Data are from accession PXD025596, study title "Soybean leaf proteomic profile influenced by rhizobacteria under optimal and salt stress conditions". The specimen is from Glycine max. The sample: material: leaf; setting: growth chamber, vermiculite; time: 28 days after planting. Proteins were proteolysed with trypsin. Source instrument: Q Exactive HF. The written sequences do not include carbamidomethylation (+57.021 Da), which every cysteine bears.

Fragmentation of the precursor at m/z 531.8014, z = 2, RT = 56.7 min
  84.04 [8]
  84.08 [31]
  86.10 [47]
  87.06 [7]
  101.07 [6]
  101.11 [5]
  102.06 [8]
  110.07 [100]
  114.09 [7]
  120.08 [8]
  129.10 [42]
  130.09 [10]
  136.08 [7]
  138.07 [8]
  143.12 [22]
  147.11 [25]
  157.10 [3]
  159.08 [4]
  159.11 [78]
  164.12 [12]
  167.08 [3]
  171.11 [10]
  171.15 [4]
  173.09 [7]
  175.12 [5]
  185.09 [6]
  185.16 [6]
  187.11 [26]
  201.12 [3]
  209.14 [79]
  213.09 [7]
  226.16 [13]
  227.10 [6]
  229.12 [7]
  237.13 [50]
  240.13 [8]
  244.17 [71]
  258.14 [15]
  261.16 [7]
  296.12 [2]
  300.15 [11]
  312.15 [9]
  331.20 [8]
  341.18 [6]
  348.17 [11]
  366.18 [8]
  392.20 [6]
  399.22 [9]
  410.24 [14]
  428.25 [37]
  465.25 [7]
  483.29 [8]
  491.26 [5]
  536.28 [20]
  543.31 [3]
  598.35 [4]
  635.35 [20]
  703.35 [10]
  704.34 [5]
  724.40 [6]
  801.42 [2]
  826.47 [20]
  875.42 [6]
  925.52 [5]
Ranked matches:
- HVEVAVPSPK (prob. 0.99)
PTMs: none
Formula: C48H79N13O14
Calculated mass: 1061.5869 Da
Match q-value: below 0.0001
Observed mass: 1061.588 Da
Ions assigned: 84.04 (immonium E-18) | 84.08 (immonium K-17) | 101.11 (immonium K) | 102.06 (immonium E) | 110.07 (immonium H) | 129.10 (y1-18) | 130.09 (y1-17) | 143.12 (internal VA-28) | 147.11 (y1) | 157.10 (internal PS-28) | 167.08 (internal PS-18) | 171.11 (internal VA) | 185.09 (internal PS) | 201.12 (internal VE-28) | 209.14 (a2) | 226.16 (y2-18) | 229.12 (internal VE) | 237.13 (b2) | 244.17 (y2) | 300.15 (internal EVA) | 331.20 (y3) | 348.17 (b3-18) | 366.18 (b3) | 399.22 (internal VEVA) | 410.24 (y4-18) | 428.25 (y4) | 465.25 (b4) | 536.28 (b5) | 598.35 (y6) | 635.35 (b6) | 801.42 (b8-18) | 826.47 (y8)